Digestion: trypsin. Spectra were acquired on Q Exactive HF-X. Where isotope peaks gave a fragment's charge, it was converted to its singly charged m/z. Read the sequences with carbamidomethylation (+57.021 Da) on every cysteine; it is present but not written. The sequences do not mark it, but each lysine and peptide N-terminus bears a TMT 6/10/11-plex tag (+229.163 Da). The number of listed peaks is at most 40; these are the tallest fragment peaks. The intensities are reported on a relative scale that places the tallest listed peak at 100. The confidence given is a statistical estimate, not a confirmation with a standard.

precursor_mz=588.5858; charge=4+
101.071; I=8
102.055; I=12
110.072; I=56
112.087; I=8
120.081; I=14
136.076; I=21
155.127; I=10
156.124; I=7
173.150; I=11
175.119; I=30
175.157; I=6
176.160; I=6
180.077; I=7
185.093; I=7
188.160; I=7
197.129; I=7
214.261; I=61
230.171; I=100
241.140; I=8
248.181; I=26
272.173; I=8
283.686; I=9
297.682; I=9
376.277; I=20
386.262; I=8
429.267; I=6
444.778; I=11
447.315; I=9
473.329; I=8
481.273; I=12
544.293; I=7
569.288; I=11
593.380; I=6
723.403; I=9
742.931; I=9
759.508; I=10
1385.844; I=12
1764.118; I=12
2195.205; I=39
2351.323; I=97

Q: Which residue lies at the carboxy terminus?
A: That is arginine (R).

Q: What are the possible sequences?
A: HNLEQDLVREELNKR
Probability correct: 99%
Alternative assignments: none

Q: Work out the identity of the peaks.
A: {"whole tag": 230.171, "precursor": 2351.323, "Imm-H": 110.072, "y1": 175.119, "Imm-E": 102.055, "y9": 1385.844, "b2": 481.273, "y5^2": 444.778, "y4": 759.508, "b4": 723.403, "b3^2": 297.682, "Imm-Q": 101.071, "Imm-R-NH3": 112.087, "b2^2": 241.140}

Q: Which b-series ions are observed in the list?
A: b2, b3 and b4.

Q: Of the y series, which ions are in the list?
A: y1, y4, y5 and y9.